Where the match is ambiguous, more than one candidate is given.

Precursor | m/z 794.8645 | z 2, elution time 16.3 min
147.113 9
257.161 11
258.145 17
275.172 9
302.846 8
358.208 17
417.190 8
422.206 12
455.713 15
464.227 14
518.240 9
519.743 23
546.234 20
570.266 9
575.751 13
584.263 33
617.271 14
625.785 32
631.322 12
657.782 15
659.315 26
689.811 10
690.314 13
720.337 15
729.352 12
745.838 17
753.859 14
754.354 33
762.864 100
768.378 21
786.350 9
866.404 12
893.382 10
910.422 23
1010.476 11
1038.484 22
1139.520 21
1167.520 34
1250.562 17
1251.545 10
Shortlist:
1) RMEELHNQEM(ox)QK 0.99
Modifications: oxidation on M10 | Molecular formula: C63H105N21O23S2 | Precursor mass error: +0.7 ppm | Intensity explained: 70% | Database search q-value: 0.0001 | Protein match: Splicing factor, proline- and glutamine-rich (SFPQ, P23246) | Organism: Homo sapiens | Neutral mass: 1587.714 Da
Peaks accounted for: {"147.113": "y1", "275.172": "y2", "422.206": "y3", "417.190": "b3", "546.234": "b4", "659.315": "b5", "910.422": "b7", "455.713": "b7^2+", "1038.484": "b8", "519.743": "b8^2+", "1167.520": "b9", "584.263": "b9^2+", "657.782": "b10^2+", "257.161": "y2-H2O", "258.145": "y2-NH3", "358.208": "y3-CH4SO", "729.352": "y6-CH4SO", "893.382": "b7-NH3", "575.751": "b9-NH3^2+", "1250.562": "b10-CH4SO", "518.240": "a4", "631.322": "a5", "1010.476": "a8", "1139.520": "a9", "762.864": "prec-CH4SO^2+", "786.350": "prec-NH3^2+"}

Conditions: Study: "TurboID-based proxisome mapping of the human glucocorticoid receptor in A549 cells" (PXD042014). The sample originates from Homo sapiens. Experimental condition: strain: A549; material: cells; extract: streptavidin pull-down of biotinylated proteins. Enzyme used for proteolysis: trypsin. Data were collected with HCD fragmentation on Q Exactive HF.